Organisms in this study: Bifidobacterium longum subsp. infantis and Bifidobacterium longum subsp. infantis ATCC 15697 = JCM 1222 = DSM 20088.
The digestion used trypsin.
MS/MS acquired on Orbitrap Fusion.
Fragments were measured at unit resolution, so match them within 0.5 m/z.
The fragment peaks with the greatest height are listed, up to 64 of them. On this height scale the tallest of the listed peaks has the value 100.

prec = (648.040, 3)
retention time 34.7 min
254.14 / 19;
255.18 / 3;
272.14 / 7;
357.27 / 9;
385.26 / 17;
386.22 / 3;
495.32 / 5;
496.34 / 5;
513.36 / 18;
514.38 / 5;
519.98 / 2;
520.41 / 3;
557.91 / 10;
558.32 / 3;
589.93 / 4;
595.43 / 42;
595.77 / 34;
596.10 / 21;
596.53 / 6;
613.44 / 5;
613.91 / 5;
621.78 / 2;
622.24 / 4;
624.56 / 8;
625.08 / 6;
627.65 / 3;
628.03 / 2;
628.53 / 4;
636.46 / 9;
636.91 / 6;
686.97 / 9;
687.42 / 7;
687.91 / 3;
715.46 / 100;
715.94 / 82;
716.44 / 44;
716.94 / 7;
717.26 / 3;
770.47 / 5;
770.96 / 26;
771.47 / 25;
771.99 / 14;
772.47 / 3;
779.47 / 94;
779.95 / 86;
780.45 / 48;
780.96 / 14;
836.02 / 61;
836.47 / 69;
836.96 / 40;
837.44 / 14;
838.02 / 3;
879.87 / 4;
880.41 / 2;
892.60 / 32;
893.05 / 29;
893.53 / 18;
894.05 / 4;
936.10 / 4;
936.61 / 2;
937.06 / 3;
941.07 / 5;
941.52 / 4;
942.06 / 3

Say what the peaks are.
| m/z | ion |
|---|---|
| 254.14 | b3-H2O |
| 272.14 | b3 |
| 357.27 | a4 |
| 385.26 | b4 |
| 386.22 | b4 M+1 |
| 495.32 | b5-H2O |
| 513.36 | b5 |
| 514.38 | b5 M+1 |
| 557.91 | y15+++ |
| 595.43 | y16+++ |
| 613.44 | y11++ |
| 686.97 | y12++ |
| 715.46 | y13++ |
| 779.47 | y14++ |
| 836.47 | y15++ |
| 892.60 | y16++ |
| 936.10 | y17++ |

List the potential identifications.
1) ASLLQGFEEVQLVKPVGK	99%

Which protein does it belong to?
Unassigned protein (Blon_0676, B7GPQ1, Bifidobacterium longum), residues 2 to 19 (other genes whose proteins hold it: 1).

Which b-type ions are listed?
b3, b4 and b5.

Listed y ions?
y11, y12, y13, y14, y15, y16 and y17.